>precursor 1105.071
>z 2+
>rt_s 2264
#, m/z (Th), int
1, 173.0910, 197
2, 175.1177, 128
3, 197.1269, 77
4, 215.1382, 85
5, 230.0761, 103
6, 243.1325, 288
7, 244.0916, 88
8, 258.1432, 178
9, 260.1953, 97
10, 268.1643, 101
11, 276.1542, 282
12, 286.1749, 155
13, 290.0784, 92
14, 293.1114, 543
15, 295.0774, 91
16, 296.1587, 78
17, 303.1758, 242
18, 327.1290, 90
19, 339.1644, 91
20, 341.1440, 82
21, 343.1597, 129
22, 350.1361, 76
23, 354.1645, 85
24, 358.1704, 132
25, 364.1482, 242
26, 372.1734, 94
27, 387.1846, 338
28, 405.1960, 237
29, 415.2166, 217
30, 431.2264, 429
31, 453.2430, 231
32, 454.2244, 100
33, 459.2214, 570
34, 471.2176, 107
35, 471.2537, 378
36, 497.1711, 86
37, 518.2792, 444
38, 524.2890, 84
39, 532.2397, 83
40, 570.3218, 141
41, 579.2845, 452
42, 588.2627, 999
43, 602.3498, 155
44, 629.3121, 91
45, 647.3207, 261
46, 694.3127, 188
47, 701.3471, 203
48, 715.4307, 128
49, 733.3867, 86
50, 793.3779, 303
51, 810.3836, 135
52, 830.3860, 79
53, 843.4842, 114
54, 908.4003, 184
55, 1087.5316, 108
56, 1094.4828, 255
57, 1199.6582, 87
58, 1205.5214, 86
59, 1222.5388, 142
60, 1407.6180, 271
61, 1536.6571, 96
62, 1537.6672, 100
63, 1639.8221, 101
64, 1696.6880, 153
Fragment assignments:
mz,ion
260.1953,y2+ +LK
602.3498,y5+ +NDI
715.4307,y6+ +L
843.4842,y7+ +Q
1199.6582,y10+ +ENI
1639.8221,y13+ +YYN
230.0761,b2+ +ND
358.1704,b3+ +K
471.2537,b4+ +L
570.3218,b5+ +V
733.3867,b6+ +Y
341.1440,b3-NH3+
453.2430,b4-H2O+
454.2244,b4-NH3+
Assignment: NDKLVYYNENIQLNDILK
Est. probability: 0.99
Also possible: none
PTMs: none
Chemical formula: C99H157N25O32
Intensity explained: 16%
Bonds covered: 10 of 17
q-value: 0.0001
Measured neutral mass: 2208.127 Da
Residues whose order the peaks leave open: N1-D2, Y7-N8, E9-I11, N14-I16, L17-K18

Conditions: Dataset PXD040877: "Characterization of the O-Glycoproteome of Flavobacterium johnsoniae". Sample: Flavobacterium johnsoniae UW101. Experimental condition: strain: UW101; material: soluble fraction; extract: SDS-PAGE gel bands, trypsin digest. The sample was digested using trypsin. Analysis was carried out on Orbitrap Fusion Lumos.